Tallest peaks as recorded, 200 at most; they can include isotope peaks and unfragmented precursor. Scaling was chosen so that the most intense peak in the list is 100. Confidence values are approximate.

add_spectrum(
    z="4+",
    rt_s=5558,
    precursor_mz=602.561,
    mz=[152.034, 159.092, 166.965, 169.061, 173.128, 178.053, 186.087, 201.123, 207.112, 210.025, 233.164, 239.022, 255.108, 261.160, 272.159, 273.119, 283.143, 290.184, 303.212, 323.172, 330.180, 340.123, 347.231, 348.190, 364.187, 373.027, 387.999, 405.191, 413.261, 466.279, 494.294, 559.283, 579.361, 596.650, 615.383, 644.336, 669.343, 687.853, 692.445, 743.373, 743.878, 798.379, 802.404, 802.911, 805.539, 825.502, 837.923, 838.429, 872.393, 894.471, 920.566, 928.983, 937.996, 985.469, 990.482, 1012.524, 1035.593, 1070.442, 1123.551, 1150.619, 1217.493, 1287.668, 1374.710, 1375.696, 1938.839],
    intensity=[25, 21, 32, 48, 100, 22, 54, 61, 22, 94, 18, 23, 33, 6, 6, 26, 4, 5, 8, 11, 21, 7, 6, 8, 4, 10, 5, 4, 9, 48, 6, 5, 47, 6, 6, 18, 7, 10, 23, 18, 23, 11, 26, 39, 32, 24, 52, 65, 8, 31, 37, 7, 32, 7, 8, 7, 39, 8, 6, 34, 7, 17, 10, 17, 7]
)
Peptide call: GQSLFSLATQSHDN(deam)DLLLYKR (prob. 98%)
Backbone bonds with an ion: 16 of 20
Neutral mass: 2406.215 Da
Peak annotations: {"303.212": "y2", "466.279": "y3", "579.361": "y4", "290.184": "y4(2+)", "692.445": "y5", "805.539": "y6", "920.566": "y7", "1035.593": "y8", "1150.619": "y9", "1287.668": "y10", "644.336": "y10(2+)", "1374.710": "y11", "687.853": "y11(2+)", "802.404": "y13(2+)", "837.923": "y14(2+)", "894.471": "y15(2+)", "596.650": "y15(3+)", "937.996": "y16(2+)", "186.087": "b2", "273.119": "b3", "743.373": "y12-NH3(2+)", "928.983": "y16-H2O(2+)", "169.061": "b2-NH3", "255.108": "b3-H2O", "173.128": "internal SL-CO", "201.123": "internal SL", "233.164": "internal LF-CO", "261.160": "internal LF", "272.159": "internal SLA", "330.180": "internal SLF-H2O", "340.123": "internal SHD", "348.190": "internal SLF", "743.878": "y12-NH3(2+)+i", "802.911": "y13(2+)+i", "838.429": "y14(2+)+i"}

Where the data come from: Species: Salmo salar. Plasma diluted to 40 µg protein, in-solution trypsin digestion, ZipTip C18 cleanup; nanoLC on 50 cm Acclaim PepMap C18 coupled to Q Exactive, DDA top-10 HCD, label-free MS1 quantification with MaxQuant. Recorded for this sample: material: blood plasma. Protease: trypsin. The experiment used Q Exactive as its mass spectrometer.